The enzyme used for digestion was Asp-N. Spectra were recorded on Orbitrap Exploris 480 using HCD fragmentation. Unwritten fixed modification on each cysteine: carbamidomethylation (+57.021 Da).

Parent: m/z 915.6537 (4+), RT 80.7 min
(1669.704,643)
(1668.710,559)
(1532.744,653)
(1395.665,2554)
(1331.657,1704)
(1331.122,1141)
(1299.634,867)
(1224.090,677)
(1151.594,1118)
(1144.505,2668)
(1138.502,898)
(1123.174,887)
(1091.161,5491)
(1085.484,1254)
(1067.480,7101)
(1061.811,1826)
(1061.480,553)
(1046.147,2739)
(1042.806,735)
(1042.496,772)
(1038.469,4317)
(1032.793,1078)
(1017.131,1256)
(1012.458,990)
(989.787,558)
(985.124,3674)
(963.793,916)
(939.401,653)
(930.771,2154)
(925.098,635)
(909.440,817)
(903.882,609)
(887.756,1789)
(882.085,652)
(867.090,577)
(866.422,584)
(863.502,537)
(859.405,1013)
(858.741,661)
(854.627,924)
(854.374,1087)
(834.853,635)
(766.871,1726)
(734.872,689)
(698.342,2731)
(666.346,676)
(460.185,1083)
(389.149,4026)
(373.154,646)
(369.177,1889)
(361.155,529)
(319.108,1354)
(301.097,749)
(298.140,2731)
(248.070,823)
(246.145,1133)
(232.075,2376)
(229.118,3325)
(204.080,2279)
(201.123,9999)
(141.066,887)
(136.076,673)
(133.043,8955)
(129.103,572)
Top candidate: DLCASCYESGATTTRHTTDHPM[Oxidation]QCILTRVDF
Est. probability: 90%
Other candidates: -
Elemental formula: C150H235N45O54S4
Monoisotopic mass: 3658.5909 Da
Error: -1.4 ppm
Cleavages seen: 12 of 30
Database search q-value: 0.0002
Residues whose order the peaks leave open: D1-L2, G10-D19, P21-M22, Q23-C24, I25-F31
Peaks accounted for: 863.502 is y7 | 1151.594 is y9 | 1395.665 is y11 | 698.342 is y11^2 | 1532.744 is y12 | 766.871 is y12^2 | 858.741 is y22^3 | 1331.122 is y23^2 | 887.756 is y23^3 | 930.771 is y24^3 | 985.124 is y25^3 | 1038.469 is y26^3 | 1067.480 is y27^3 | 1091.161 is y28^3 | 1144.505 is y29^3 | 229.118 is b2 | 389.149 is b3 | 460.185 is b4 | 666.346 is y11-CH4SO^2 | 734.872 is y12-CH4SO^2 | 201.123 is a2 | 361.155 is a3 | 204.080 is internal-CA-CO | 232.075 is internal-CA | 248.070 is internal-SC | 301.097 is internal-CAS-H2O | 319.108 is internal-CAS | 373.154 is internal-PM[Oxidation]Q | 133.043 is imm. C(cam) | 136.076 is imm. Y